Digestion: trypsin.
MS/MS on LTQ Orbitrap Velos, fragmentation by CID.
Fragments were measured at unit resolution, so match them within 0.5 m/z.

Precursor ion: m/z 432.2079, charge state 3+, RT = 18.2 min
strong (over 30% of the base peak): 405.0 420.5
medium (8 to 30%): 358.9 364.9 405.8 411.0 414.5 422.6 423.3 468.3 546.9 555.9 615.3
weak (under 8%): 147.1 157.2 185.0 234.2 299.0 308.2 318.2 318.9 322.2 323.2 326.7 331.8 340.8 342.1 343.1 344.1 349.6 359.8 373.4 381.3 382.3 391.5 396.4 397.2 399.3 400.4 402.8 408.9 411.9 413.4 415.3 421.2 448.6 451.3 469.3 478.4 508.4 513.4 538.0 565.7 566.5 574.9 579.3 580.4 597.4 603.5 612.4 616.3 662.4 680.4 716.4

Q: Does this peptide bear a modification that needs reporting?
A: Yes, the peptide carries oxidation on M7.

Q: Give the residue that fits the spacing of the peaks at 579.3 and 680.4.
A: The observed gap, 101.1, agrees with the residue mass of threonine (T), 101.0.

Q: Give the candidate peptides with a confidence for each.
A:
1. ALHEQTM[Oxidation]SFSK (secure, 99%)

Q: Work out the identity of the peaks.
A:
- a2, 157.2
- y2, 234.2
- y5++, 308.2
- b3, 322.2
- b6++, 340.8
- y6++, 358.9
- y3, 381.3
- b7-H2O++, 405.0
- b7++, 414.5
- y7++, 422.6
- y4, 468.3
- y4 iso1, 469.3
- y9-H2O++, 546.9
- y9++, 555.9
- b10++, 574.9
- b5, 579.3
- b5 iso1, 580.4
- y10++, 612.4
- y5, 615.3
- y5 iso1, 616.3
- b6, 680.4
- y6, 716.4

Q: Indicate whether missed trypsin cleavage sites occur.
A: None.

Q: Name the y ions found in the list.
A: y2, y3, y4, y5, y6, y7, y9 and y10.

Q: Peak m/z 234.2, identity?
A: m/z 234.2: y2, the last 2 residues (SK), charge 1+.